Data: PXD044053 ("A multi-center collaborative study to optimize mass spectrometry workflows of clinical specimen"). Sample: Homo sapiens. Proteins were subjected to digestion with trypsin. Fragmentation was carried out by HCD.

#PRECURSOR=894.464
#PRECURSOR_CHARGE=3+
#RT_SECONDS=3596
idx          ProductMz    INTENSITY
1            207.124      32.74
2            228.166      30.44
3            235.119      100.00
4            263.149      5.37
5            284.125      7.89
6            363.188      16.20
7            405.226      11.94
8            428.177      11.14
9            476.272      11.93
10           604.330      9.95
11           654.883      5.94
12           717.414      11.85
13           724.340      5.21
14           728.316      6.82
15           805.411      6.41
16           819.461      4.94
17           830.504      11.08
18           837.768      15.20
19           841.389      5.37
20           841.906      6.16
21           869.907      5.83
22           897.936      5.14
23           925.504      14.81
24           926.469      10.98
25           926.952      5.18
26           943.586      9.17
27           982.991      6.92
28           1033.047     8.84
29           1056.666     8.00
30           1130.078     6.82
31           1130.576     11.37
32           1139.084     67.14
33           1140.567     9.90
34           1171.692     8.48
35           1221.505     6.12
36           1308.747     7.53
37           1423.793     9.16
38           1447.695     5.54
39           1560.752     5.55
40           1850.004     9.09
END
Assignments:
- 363.188: y3 +SEK
- 476.272: y4 +L
- 604.330: y5 +Q
- 717.414: y6 +L
- 830.504: y7 +L
- 943.586: y8 +L
- 1056.666: y9 +L
- 1171.692: y10 +D
- 1308.747: y11 +H
- 654.883: y11^2
- 1423.793: y12 +D
- 819.461: y14^2 +TI
- 1850.004: y16 +PD
- 925.504: y16^2
- 1033.047: y18^2 +SQ
- 1139.084: y20^2 +PD
- 805.411: y21^3 +H
- 837.768: y22^3 +P
- 405.226: b4
- 869.907: b16^2
- 982.991: b18^2 +LL
- 1130.078: y20-H2O^2
- 1130.576: y20-NH3^2
- 207.124: internal PH-CO
- 235.119: internal PH
- 428.177: internal PDSQ
Ranking:
1) AVPHPDSQPDTIDHDLLLLQLSEK 0.99
Mods: none
Molecular formula: C118H189N31O40
Calculated monoisotopic mass: 2680.3708 Da
Share of listed intensity explained: 79%
Cleavages seen: 16 of 23
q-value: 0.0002
From protein: Complement factor D (CFD, P00746)
Neutral mass: 2680.370 Da